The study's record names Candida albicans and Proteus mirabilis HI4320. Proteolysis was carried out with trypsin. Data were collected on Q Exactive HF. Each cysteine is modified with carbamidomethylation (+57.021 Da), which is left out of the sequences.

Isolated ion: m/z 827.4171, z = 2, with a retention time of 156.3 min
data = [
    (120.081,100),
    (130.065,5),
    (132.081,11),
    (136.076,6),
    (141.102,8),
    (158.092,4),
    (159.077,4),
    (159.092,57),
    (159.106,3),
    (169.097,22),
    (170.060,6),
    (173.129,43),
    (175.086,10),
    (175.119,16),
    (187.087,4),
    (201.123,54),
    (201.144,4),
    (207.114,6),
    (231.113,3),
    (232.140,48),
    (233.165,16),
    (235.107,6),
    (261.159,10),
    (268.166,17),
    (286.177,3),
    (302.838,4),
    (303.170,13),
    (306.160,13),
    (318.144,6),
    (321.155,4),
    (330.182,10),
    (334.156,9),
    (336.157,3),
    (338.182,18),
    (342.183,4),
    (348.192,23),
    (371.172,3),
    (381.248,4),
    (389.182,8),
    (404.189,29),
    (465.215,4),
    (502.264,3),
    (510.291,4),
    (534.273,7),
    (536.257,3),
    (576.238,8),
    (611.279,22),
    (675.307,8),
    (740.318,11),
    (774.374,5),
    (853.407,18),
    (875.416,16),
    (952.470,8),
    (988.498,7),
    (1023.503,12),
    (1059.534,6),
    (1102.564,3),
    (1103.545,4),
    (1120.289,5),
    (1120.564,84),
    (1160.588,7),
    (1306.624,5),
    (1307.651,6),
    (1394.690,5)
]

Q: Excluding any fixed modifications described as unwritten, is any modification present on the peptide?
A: Nope.

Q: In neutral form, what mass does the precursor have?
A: Computed: 1652.820 Da. Method: (m/z − 1.00728) × 2.

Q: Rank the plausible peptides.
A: SLFWPAVLEGSEYR - confident

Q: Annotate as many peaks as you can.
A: imm F at 120.081, imm Y at 136.076, int PA-CO at 141.102, y1-NH3 at 158.092, imm W at 159.092, int PA at 169.097, a2 at 173.129, y1 at 175.119, b2 at 201.123, int LF-CO at 233.165, int LF at 261.159, int PAV at 268.166, int FW-CO at 306.160, y2-NH3 at 321.155, b3-H2O at 330.182, int FW at 334.156, y2 at 338.182, b3 at 348.192, int PAVL at 381.248, int PAVLE at 510.291, b4 at 534.273, y5 at 611.279, y6 at 740.318, y7 at 853.407, y8 at 952.470, y9 at 1023.503, y10-H2O at 1102.564, y10-NH3 at 1103.545, y10 at 1120.564

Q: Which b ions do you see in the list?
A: b2, b3 and b4.

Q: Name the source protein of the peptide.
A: Methionine--tRNA ligase (metG, B4ESY6, Proteus mirabilis), residues 302 to 315.

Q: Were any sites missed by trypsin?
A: No.

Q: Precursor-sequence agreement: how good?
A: The mass error is -0.1 ppm, as the calculated m/z is 827.4172.